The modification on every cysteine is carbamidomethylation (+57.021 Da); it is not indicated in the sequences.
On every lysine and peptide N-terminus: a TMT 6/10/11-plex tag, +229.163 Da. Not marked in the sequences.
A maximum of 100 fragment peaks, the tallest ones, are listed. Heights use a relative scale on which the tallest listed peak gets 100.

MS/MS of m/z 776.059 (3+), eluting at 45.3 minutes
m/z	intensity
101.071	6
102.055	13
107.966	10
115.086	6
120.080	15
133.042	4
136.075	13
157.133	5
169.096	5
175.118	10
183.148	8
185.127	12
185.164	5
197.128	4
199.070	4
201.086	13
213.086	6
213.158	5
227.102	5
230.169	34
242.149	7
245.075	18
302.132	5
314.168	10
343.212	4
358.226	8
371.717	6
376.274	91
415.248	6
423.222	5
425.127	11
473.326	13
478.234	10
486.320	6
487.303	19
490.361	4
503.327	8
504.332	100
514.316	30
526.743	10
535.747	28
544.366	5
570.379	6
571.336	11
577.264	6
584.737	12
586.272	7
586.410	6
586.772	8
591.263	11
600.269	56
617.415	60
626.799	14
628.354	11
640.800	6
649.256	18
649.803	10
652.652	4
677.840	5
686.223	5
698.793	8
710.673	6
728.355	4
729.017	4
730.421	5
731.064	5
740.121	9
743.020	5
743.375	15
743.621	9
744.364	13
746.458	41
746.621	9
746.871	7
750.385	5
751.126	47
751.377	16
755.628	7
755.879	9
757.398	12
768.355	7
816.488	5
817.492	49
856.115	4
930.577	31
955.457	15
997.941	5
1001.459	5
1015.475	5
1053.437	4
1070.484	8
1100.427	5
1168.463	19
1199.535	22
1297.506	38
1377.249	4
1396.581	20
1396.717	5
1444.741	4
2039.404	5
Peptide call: QGVGGES[Phospho]EDEVLAELQK
Confidence: confident, 99%
Alternatives: none
Monoisotopic mass: 2325.1507 Da; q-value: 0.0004; Neutral mass: 2325.155 Da
Ion assignments: 101.071 (imm. Q), 102.055 (imm. E), 157.133 (LA-CO internal), 185.127 (LA internal), 185.164 (VL-CO internal), 201.086 (AE internal), 213.158 (VL internal), 230.169 (intact tag), 242.149 (LQ internal), 245.075 (ED internal), 314.168 (LAE internal), 358.226 (b1), 376.274 (y1), 415.248 (b2), 486.320 (a3), 487.303 (y2-NH3), 504.332 (y2), 514.316 (b3), 571.336 (b4), 617.415 (y3), 628.354 (b5), 746.458 (y4), 757.398 (b6), 817.492 (y5), 930.577 (y6), 955.457 (b8-H3PO4), 1053.437 (b8), 1070.484 (b9-H3PO4), 1168.463 (b9), 1199.535 (b10-H3PO4), 1297.506 (b10), 1396.581 (b11)

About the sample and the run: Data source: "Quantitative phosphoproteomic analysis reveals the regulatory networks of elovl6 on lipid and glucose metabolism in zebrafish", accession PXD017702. Derived from Danio rerio. Experimental condition: material: liver; extract: IMAC phosphopeptide enrichment; tmt mix: wild type and elovl6 knockout livers. Peptides were produced with trypsin as the protease. Instrument and fragmentation method: Q Exactive Plus, HCD.